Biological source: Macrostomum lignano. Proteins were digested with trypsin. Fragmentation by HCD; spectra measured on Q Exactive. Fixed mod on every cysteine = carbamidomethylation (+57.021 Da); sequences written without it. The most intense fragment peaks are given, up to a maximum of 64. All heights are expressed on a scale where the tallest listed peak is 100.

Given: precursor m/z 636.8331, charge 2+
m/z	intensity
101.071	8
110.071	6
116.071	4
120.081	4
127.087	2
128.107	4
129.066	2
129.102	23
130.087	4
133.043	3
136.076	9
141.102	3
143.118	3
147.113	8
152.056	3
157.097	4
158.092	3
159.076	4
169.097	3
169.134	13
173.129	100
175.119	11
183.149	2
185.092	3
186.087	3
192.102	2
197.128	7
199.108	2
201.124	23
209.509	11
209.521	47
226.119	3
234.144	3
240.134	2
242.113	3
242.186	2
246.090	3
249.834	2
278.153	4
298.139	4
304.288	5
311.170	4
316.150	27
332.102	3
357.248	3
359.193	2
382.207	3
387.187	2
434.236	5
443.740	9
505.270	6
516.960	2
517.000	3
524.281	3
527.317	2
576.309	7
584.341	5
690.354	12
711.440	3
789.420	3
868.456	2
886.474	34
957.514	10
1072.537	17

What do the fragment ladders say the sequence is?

Given a precursor m/z of 636.8331 and a charge of 2+, the neutral mass equals 1271.652 Da.

y fragments, read from the C-terminus, starting with one water and one proton (19.018):
y1 175.119: +156.101 = R
y(n) 434.236: +259.117 = possibly C(+57.02) + V, or K + M, or M + Q (order not shown)
y(n) 505.270: +71.034 = A
y(n) 576.309: +71.039 = A
y(n) 690.354: +114.045 = N
y(n) 789.420: +99.066 = V
y(n) 886.474: +97.054 = P
y(n) 957.514: +71.040 = A
y(n) 1072.537: +115.023 = D
Between the last y ion and the whole peptide (MH+): 200.12 = possibly L/I + S, or T + V (order not shown)

b series, read from the N-terminus, beginning at a proton (1.007):
b2 201.124: +200.117 = possibly L/I + S, or T + V (order not shown)
b3 316.150: +115.026 = D
b4 387.187: +71.037 = A

From these steps alone: [200.117 Da]DAPVNAA[259.117 Da]R.

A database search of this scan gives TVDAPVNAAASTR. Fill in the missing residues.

The gap of 200.117 is TV, calculated 200.116.
The gap of 259.117 is AST, calculated 259.117.
Peptide mass: 1271.647 Da (calculated).

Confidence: 0.99
Assignments: 173.129: a2; 886.474: y9; 316.150: b3; 201.124: b2; 1072.537: y11; 169.134: PV-CO internal; 690.354: y7; 175.119: y1; 957.514: y10; 443.740: y9++; 197.128: PV internal; 576.309: y6; 505.270: y5; 434.236: y4; 159.076: AS internal; 311.170: PVN internal; 298.139: b3-H2O; 789.420: y8; 141.102: AP-CO internal; 169.097: AP internal; 524.281: PVNAAA internal; 158.092: y1-NH3; 382.207: APVN internal; 186.087: NA internal; 359.193: a4; 387.187: b4; 868.456: y9-H2O